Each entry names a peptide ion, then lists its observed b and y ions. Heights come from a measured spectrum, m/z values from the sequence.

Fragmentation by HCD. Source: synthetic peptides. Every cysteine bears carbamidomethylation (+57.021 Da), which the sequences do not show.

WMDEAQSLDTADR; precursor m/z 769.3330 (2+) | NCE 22
175.12, Intensität 11 y1;
318.13, Intensität 46 b2;
361.18, Intensität 11 y3;
433.15, Intensität 19 b3;
462.23, Intensität 24 y4;
562.20, Intensität 24 b4;
577.26, Intensität 45 y5;
610.77, Intensität 4 y11 2+;
633.23, Intensität 20 b5;
676.29, Intensität 7 y12 2+;
690.34, Intensität 28 y6;
777.37, Intensität 89 y7;
848.32, Intensität 6 b7;
905.43, Intensität 59 y8;
961.41, Intensität 6 b8;
976.47, Intensität 48 y9;
1076.44, Intensität 6 b9;
1105.51, Intensität 21 y10;
1177.48, Intensität 1 b10;
1220.54, Intensität 100 y11;
1351.58, Intensität 16 y12;
1363.55, Intensität 3 b12

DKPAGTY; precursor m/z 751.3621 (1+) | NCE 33
182.08, Intensität 5 y1;
244.13, Intensität 5 b2;
283.13, Intensität 6 y2;
340.15, Intensität 5 y3;
341.18, Intensität 3 b3;
411.19, Intensität 2 y4;
412.22, Intensität 5 b4;
469.24, Intensität 4 b5;
508.24, Intensität 100 y5;
570.29, Intensität 6 b6;
636.34, Intensität 7 y6

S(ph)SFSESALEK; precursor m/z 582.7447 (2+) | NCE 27
147.11, Intensität 10 y1;
255.04, Intensität 1 b2;
276.16, Intensität 5 y2;
389.24, Intensität 4 y3;
402.11, Intensität 7 b3;
455.73, Intensität 8 y8 2+;
460.28, Intensität 3 y4;
547.31, Intensität 16 y5;
676.35, Intensität 16 y6;
763.38, Intensität 100 y7;
910.45, Intensität 14 y8;
997.48, Intensität 4 y9

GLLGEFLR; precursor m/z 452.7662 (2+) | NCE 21
171.11, Intensität 40 b2;
175.12, Intensität 4 y1;
284.20, Intensität 15 b3;
288.20, Intensität 2 y2;
341.22, Intensität 3 b4;
367.71, Intensität 53 y6 2+;
424.26, Intensität 2 y7 2+;
435.27, Intensität 11 y3;
470.26, Intensität 1 b5;
564.31, Intensität 13 y4;
621.34, Intensität 100 y5;
734.42, Intensität 65 y6

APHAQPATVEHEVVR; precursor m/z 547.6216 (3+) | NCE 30
169.10, Intensität 19 b2;
175.12, Intensität 25 y1;
253.13, Intensität 3 b5 2+;
274.19, Intensität 6 y2;
301.66, Intensität 3 b6 2+;
306.16, Intensität 22 b3;
320.18, Intensität 56 y5 2+;
373.26, Intensität 25 y3;
377.19, Intensität 12 b4;
384.70, Intensität 16 y6 2+;
387.70, Intensität 3 b8 2+;
484.76, Intensität 22 y8 2+;
502.30, Intensität 50 y4;
505.25, Intensität 31 b5;
568.81, Intensität 100 y10 2+;
632.84, Intensität 9 y11 2+;
634.80, Intensität 9 b12 2+;
639.36, Intensität 66 y5;
668.35, Intensität 28 y12 2+;
673.34, Intensität 3 b7;
736.88, Intensität 50 y13 2+;
768.40, Intensität 62 y6;
774.39, Intensität 12 b8;
867.47, Intensität 22 y7;
873.46, Intensität 6 b9;
968.52, Intensität 25 y8;
1002.50, Intensität 9 b10;
1039.55, Intensität 9 y9;
1136.61, Intensität 44 y10

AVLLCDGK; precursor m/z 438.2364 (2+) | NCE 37
147.11, Intensität 18 y1;
171.11, Intensität 57 b2;
204.13, Intensität 69 y2;
240.10, Intensität 2 y4 2+;
284.20, Intensität 6 b3;
319.16, Intensität 50 y3;
353.18, Intensität 2 y6 2+;
479.19, Intensität 100 y4;
592.28, Intensität 59 y5;
705.36, Intensität 40 y6;
804.43, Intensität 1 y7

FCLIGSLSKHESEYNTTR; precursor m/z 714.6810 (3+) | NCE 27
175.12, Intensität 4 y1;
246.13, Intensität 3 y4 2+;
308.11, Intensität 59 b2;
421.19, Intensität 37 b3;
491.26, Intensität 2 y4;
534.27, Intensität 5 b4;
568.75, Intensität 7 y9 2+;
572.30, Intensität 2 b10 2+;
591.30, Intensität 1 b5;
632.80, Intensität 3 y10 2+;
636.82, Intensität 10 b11 2+;
654.32, Intensität 4 y5;
676.32, Intensität 7 y11 2+;
680.34, Intensität 2 b12 2+;
732.86, Intensität 5 y12 2+;
744.86, Intensität 1 b13 2+;
776.37, Intensität 11 y13 2+;
783.36, Intensität 3 y6;
804.88, Intensität 100 y14 2+;
861.43, Intensität 70 y15 2+;
870.40, Intensität 14 y7;
878.44, Intensität 5 b8;
883.41, Intensität 1 b15 2+;
917.97, Intensität 90 y16 2+;
997.98, Intensität 11 y17 2+;
999.44, Intensität 10 y8;
1136.50, Intensität 14 y9;
1351.62, Intensität 1 y11

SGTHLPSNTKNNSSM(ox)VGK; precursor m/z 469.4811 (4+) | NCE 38
145.06, Intensität 10 b2;
147.11, Intensität 41 y1;
204.13, Intensität 100 y2;
248.63, Intensität 2 b5 2+;
303.20, Intensität 50 y3;
383.17, Intensität 85 b4;
450.24, Intensität 39 y4;
490.75, Intensität 8 y9 2+;
496.25, Intensität 85 b5;
537.27, Intensität 34 y5;
541.27, Intensität 9 y10 2+;
593.30, Intensität 5 b6;
598.29, Intensität 6 y11 2+;
624.30, Intensität 28 y6;
626.31, Intensität 6 b12 2+;
641.81, Intensität 9 y12 2+;
680.34, Intensität 8 b7;
690.33, Intensität 11 y13 2+;
738.35, Intensität 10 y7;
794.38, Intensität 6 b8;
852.39, Intensität 24 y8;
895.43, Intensität 9 b9

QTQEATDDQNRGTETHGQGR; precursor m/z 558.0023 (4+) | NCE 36
175.12, Intensität 7 y1;
230.11, Intensität 17 b2;
232.14, Intensität 6 y2;
277.64, Intensität 48 y5 2+;
328.17, Intensität 29 y6 2+;
360.20, Intensität 10 y3;
392.69, Intensität 1 y7 2+;
417.22, Intensität 100 y4;
447.55, Intensität 18 y12 3+;
471.72, Intensität 6 y9 2+;
485.89, Intensität 21 y13 3+;
524.24, Intensität 19 y14 3+;
554.28, Intensität 32 y5;
557.92, Intensität 44 y15 3+;
558.25, Intensität 40 b5;
581.60, Intensität 18 y16 3+;
606.80, Intensität 14 y11 2+;
624.61, Intensität 2 y17 3+;
655.33, Intensität 17 y6;
670.82, Intensität 28 y12 2+;
728.34, Intensität 41 y13 2+;
784.37, Intensität 6 y7;
785.85, Intensität 50 y14 2+;
836.38, Intensität 32 y15 2+;
871.89, Intensität 21 y16 2+;
885.42, Intensität 2 y8;
936.41, Intensität 11 y17 2+;
942.44, Intensität 5 y9;
1017.41, Intensität 4 b9

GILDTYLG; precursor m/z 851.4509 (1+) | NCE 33
171.11, Intensität 100 b2;
189.12, Intensität 37 y2;
284.20, Intensität 71 b3;
352.19, Intensität 17 y3;
399.22, Intensität 83 b4;
453.23, Intensität 6 y4;
500.27, Intensität 88 b5;
663.33, Intensität 99 b6;
776.42, Intensität 10 b7

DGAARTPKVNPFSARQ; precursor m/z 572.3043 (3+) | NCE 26
353.19, Intensität 50 y6 2+;
448.75, Intensität 33 b9 2+;
461.25, Intensität 17 y4;
505.77, Intensität 33 b10 2+;
608.32, Intensität 17 y5;
705.37, Intensität 100 y6;
797.43, Intensität 17 b8;
819.41, Intensität 33 y7

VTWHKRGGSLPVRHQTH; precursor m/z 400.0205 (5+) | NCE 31
129.07, Intensität 13 y2 2+;
156.08, Intensität 100 y1;
201.12, Intensität 6 b2;
257.12, Intensität 18 y2;
261.62, Intensität 2 y4 2+;
292.16, Intensität 19 y7 3+;
339.68, Intensität 5 y5 2+;
385.18, Intensität 3 y3;
389.21, Intensität 17 y6 2+;
437.74, Intensität 59 y7 2+;
448.91, Intensität 6 y12 3+;
461.75, Intensität 5 b8 2+;
491.61, Intensität 30 y13 3+;
492.28, Intensität 10 b13 3+;
494.28, Intensität 1 y8 2+;
505.27, Intensität 20 b9 2+;
522.24, Intensität 3 y4;
537.30, Intensität 97 y14 3+;
537.97, Intensität 35 b14 3+;
561.81, Intensität 5 b10 2+;
566.30, Intensität 2 y10 2+;
594.82, Intensität 2 y11 2+;
599.32, Intensität 14 y15 3+;
659.87, Intensität 3 b12 2+;
678.34, Intensität 4 y5;
736.91, Intensität 4 y13 2+;
737.92, Intensität 2 b13 2+;
777.41, Intensität 3 y6;
874.46, Intensität 4 y7;
922.50, Intensität 1 b8

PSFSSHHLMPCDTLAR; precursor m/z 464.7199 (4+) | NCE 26
175.12, Intensität 12 y1;
180.12, Intensität 1 y3 2+;
185.09, Intensität 7 b2;
230.65, Intensität 4 y4 2+;
246.16, Intensität 44 y2;
359.24, Intensität 69 y3;
390.67, Intensität 31 b7 2+;
416.70, Intensität 23 y7 2+;
419.19, Intensität 1 b4;
447.22, Intensität 77 b8 2+;
460.29, Intensität 60 y4;
466.20, Intensität 2 b12 3+;
499.88, Intensität 8 b13 3+;
512.74, Intensität 100 b9 2+;
561.26, Intensität 10 b10 2+;
575.31, Intensität 63 y5;
641.28, Intensität 14 b11 2+;
643.28, Intensität 6 b6;
698.79, Intensität 21 b12 2+;
735.35, Intensität 11 y6;
749.32, Intensität 4 b13 2+;
780.34, Intensität 11 b7;
832.40, Intensität 6 y7;
841.38, Intensität 3 b15 2+;
893.43, Intensität 10 b8;
1024.47, Intensität 23 b9

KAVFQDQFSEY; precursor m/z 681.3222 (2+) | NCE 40
182.08, Intensität 100 y1;
200.14, Intensität 9 b2;
287.67, Intensität 4 b5 2+;
299.21, Intensität 37 b3;
311.12, Intensität 2 y2;
345.18, Intensität 2 b6 2+;
398.16, Intensität 2 y3;
446.28, Intensität 24 b4;
482.75, Intensität 1 b8 2+;
574.33, Intensität 18 b5;
689.36, Intensität 23 b6;
817.42, Intensität 17 b7;
964.49, Intensität 3 b8;
1051.52, Intensität 1 b9